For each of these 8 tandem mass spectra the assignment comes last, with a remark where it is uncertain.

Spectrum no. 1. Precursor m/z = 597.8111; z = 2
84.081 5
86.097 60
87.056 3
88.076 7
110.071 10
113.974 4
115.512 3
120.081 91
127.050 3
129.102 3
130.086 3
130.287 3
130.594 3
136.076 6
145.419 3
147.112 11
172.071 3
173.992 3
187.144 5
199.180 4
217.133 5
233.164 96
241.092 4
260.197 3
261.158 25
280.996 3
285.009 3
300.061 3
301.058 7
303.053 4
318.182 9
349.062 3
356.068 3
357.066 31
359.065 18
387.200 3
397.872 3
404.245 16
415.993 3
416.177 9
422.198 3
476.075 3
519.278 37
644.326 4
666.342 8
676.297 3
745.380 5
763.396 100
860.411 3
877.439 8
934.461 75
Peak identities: none
Putative peptide: no confident match

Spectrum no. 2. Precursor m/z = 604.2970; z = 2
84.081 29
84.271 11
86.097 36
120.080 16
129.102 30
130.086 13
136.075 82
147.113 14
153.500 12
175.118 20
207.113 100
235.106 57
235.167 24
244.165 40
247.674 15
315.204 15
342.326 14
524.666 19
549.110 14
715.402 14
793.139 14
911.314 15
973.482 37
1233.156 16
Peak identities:
imm(K-NH3): 84.08
imm(L/I): 86.10
y1-H2O: 129.10
y1-NH3: 130.09
imm(Y): 136.08
y1: 147.11
a2: 207.11
b2: 235.11
y2: 244.17
y3: 315.20
y7: 715.40
y9: 973.48
Putative peptide: AYEETGEIAPK
Match confidence: 85%
Other contenders: something unlisted [15%]
Calculated monoisotopic mass: 1206.5768 Da | Precursor error: +2.2 ppm | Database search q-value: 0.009 | Protein match: Beta-hexosaminidase bacterial type N-terminal domain-containing protein (BKM63_19715, A0A1J7C3B2)

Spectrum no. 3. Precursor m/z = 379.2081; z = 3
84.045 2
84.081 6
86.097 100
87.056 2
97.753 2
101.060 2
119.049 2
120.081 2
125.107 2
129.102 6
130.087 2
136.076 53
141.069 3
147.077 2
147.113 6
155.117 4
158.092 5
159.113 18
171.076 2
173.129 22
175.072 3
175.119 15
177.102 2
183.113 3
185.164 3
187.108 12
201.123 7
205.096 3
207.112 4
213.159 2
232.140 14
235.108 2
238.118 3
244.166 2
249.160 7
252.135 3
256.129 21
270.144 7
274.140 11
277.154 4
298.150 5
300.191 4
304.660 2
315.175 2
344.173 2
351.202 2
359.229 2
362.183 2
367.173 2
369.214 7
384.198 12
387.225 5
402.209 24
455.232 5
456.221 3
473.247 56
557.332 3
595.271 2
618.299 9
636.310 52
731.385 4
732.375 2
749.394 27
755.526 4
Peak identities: none
Putative peptide: no peptide assigned

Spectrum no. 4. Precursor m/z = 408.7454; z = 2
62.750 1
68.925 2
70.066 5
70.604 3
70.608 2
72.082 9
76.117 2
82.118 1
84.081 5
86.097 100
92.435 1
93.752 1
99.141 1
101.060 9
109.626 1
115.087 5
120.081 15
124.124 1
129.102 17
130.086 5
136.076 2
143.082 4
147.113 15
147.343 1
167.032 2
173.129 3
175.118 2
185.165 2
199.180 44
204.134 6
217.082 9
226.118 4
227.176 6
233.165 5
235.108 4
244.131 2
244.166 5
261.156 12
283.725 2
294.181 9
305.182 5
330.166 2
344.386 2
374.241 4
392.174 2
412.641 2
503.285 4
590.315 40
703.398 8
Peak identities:
imm(K-NH3): 84.08
imm(L/I): 86.10
y1-H2O: 129.10
y1-NH3: 130.09
y1: 147.11
a2: 199.18
internal SE: 217.08
b2: 227.18
y2-NH3: 244.13
y2: 261.16
internal ISE: 330.17
y3: 374.24
y4: 503.29
y5: 590.32
y6: 703.40
Putative peptide: LISELNK
Match confidence: 98%
Other contenders: nothing close
Calculated monoisotopic mass: 815.4753 Da | Precursor error: +1.2 ppm | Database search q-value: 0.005

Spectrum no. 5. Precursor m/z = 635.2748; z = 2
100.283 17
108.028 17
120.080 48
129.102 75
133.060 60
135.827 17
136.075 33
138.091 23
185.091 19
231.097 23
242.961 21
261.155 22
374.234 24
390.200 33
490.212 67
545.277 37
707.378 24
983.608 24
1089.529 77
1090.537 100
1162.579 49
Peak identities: none
Putative peptide: unknown

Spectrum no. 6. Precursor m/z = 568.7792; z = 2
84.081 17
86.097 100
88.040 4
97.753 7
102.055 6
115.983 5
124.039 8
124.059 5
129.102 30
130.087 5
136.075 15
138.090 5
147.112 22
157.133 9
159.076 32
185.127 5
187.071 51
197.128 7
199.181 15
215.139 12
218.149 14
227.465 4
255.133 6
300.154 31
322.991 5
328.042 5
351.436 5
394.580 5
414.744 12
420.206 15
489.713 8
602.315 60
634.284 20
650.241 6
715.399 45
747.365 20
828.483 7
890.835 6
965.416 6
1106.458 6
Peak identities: none
Putative peptide: no peptide assigned

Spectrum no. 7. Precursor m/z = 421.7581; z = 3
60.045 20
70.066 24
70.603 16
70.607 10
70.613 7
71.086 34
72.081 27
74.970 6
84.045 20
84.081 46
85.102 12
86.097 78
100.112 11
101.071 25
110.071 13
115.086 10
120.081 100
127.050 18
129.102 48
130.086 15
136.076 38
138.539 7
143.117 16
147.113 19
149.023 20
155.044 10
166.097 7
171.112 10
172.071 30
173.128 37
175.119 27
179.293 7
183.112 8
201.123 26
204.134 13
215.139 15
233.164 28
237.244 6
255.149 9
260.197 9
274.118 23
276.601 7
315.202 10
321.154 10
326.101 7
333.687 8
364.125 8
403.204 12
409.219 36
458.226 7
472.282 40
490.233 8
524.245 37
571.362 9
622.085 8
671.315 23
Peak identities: none
Putative peptide: unidentified

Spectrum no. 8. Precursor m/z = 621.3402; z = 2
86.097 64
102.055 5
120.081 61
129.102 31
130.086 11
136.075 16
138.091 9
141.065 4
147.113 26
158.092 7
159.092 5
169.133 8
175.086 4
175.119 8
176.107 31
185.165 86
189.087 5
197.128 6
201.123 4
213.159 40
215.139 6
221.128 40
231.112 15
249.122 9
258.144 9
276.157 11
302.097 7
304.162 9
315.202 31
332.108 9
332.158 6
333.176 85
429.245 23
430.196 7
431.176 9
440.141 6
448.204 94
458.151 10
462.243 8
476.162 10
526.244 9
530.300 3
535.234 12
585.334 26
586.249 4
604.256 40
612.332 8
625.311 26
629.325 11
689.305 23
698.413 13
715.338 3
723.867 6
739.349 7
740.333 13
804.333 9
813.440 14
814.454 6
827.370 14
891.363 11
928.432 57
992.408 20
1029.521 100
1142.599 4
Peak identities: none
Putative peptide: none found

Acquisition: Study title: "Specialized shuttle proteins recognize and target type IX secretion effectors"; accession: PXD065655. The origin of the sample is Flavobacterium johnsoniae. The peptides come from proteins digested with trypsin. The instrument in this experiment was Q Exactive Plus. Fragment peaks have been charge-reduced to 1+ wherever their charge could be determined.